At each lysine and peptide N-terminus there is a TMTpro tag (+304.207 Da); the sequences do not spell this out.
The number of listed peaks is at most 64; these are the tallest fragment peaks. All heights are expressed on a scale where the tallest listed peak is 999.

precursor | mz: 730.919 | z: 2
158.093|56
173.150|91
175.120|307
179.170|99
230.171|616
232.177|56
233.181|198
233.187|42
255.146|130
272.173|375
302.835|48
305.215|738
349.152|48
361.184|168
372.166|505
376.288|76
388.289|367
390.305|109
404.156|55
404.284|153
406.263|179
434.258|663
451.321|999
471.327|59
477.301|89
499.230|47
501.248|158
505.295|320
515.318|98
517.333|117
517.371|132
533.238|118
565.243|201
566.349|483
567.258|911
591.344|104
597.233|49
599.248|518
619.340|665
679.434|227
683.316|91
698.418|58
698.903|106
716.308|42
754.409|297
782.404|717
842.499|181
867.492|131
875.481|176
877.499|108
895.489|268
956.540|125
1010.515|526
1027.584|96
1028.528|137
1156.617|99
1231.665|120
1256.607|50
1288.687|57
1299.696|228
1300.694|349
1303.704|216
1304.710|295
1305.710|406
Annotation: 451.321 y1, 305.215 cleaved tag, 782.404 b4, 619.340 b3, 434.258 b1, 1010.515 b6, 566.349 y2, 505.295 b2, 754.409 a4, 895.489 b5, 679.434 y3, 842.499 y4, 406.263 a1, 867.492 a5, 956.540 y5, 591.344 a3, 1027.584 y6, 477.301 a2, 349.152 internal-ANY
Best candidate: EANYIDK
Est. probability: 99%
PTMs: only the fixed ones; Chemical formula: C53[13C]14H107N11[15N]4O20; Theoretical neutral mass: 1459.8168 Da; Matched intensity: 45%; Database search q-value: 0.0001; Observed mass: 1459.823 Da

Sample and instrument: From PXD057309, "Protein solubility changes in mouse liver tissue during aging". Organism of origin: Mus musculus. Recorded for this sample: run type: fraction series; material: liver; fraction: 31. Proteolysis was carried out with trypsin. The fragmentation method was HCD, and the measurements were made on Orbitrap Exploris 480.